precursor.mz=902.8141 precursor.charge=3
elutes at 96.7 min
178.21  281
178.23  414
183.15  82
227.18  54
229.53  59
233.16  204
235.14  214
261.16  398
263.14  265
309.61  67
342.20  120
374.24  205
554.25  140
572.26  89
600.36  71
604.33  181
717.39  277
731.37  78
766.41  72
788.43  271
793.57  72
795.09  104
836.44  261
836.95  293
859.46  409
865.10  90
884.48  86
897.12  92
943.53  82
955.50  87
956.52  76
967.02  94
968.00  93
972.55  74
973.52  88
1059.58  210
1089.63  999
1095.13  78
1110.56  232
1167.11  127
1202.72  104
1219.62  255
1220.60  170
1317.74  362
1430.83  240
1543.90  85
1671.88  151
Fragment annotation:
mz,ion
717.39,y7+
788.43,y8+ +A
859.46,y9+ +A
972.55,y10+ +L
1059.58,y11+ +S
1219.62,y12+ +C[Carbamidomethyl]
731.37,y13++ +K[GG]
1671.88,y15+ +PL
836.44,y15++
967.02,y18++ +GGF
1110.56,y21++ +GTE
1167.11,y22++ +L
261.16,b2+ +LF
374.24,b3+ +I
233.16,a2+
836.95,y15++ 13C
Ranked matches: {"LFILGTEGGFPLK[GG]C[Carbamidomethyl]SLAAGEAALTR": 0.99}
Modifications: a diglycine remnant of ubiquitin on K13 and carbamidomethylation on C14
Molecular formula: C121H196N32O36S
Theoretical neutral mass: 2705.4211 Da
Matched intensity: 41%
Backbone bonds with an ion: 12 of 24
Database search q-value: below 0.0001
Source protein: Cytoplasmic dynein 2 intermediate chain 2 (DYNC2I2, Q96EX3)
Location: 349-373
Species: Homo sapiens
Order not fixed by the main ion series: L1-F2, G5-E7, G8-F10, P11-L12, G19-R25

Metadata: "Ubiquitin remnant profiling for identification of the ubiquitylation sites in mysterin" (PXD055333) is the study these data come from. The sample was taken from Homo sapiens. Sample details: strain: HEK293T; material: cells; genotype: mysterin RING finger mutant (H4014N) overexpression; extract: K-ε-GG ubiquitin remnant peptide enrichment. Enzyme: trypsin. Peptides were fragmented with HCD and the spectra were recorded on Orbitrap Fusion Lumos.